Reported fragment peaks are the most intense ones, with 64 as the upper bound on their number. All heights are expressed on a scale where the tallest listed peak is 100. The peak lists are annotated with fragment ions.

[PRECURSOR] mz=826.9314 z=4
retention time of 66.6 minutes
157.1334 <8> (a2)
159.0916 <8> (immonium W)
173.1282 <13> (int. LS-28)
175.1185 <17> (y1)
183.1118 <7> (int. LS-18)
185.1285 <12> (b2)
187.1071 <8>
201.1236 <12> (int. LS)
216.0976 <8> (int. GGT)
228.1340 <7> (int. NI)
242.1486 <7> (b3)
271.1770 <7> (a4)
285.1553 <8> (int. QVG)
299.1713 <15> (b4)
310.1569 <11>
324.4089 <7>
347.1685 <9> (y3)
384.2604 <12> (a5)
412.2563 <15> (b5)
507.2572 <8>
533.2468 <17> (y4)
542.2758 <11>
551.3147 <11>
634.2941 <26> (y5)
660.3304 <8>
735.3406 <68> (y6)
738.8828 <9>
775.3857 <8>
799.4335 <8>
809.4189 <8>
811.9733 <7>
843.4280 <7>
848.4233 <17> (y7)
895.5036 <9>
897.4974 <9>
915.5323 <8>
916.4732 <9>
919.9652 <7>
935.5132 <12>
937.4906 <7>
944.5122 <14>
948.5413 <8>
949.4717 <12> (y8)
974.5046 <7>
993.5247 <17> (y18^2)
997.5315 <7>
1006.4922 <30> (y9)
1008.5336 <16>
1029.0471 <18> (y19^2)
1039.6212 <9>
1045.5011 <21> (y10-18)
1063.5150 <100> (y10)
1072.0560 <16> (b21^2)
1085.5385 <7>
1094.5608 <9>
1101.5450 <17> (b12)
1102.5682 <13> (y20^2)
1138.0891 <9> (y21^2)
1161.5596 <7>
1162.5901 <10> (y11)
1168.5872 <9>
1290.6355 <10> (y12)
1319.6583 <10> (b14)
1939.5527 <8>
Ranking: {"LAGGLSTQNSTAFAIARNIQQVGGTLTTWGDR": "99%"}
Formula: C142H230N44O47; Calculated monoisotopic mass: 3303.6960 Da; Precursor mass error: +0.1 ppm; From protein: AT02348p (UQCR-C2, Q9VV75); Neutral mass: 3303.696 Da; Order not shown by the fragments: L1-A2, S6-T11, I15-Q20, G30-D31

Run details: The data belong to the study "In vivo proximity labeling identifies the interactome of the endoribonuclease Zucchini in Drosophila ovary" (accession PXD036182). The sample derives from Drosophila melanogaster. The sample: material: ovary; extract: streptavidin-enriched biotinylated peptides. Digestion protease: trypsin. The spectra come from Orbitrap Eclipse, and fragmentation was by HCD.